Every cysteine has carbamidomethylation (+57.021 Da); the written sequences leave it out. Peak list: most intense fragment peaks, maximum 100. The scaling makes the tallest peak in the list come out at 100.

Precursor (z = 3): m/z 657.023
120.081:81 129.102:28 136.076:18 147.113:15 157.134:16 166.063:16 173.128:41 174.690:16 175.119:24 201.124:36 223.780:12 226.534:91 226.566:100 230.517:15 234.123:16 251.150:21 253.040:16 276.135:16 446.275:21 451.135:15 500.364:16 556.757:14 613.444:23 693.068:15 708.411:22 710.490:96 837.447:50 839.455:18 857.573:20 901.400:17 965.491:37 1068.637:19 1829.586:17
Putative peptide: LHEDKYDPNFPLLLVR (0.90)
Calculated mass: 1968.0469 Da
Matched intensity: 36%
Backbone bonds with an ion: 7 of 15
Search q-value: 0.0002
Order not shown by the fragments: L1-H2, E3-D7, P8-N9, L13-V15
Labelled peaks: immonium F (120.081); immonium Y (136.076); y1 (175.119); b2 (251.150); y4 (500.364); b9 2+ (556.757); y5 (613.444); y6 (710.490); y7 (857.573); b7 (901.400); y9 (1068.637)

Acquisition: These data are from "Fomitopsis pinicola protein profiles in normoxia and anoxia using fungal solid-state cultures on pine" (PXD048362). Sample: Fomitopsis pinicola. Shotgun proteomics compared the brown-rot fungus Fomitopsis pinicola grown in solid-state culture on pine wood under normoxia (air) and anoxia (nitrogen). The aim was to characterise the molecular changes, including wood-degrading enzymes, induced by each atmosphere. Digest: trypsin. Instrument for these spectra: Orbitrap Exploris 480.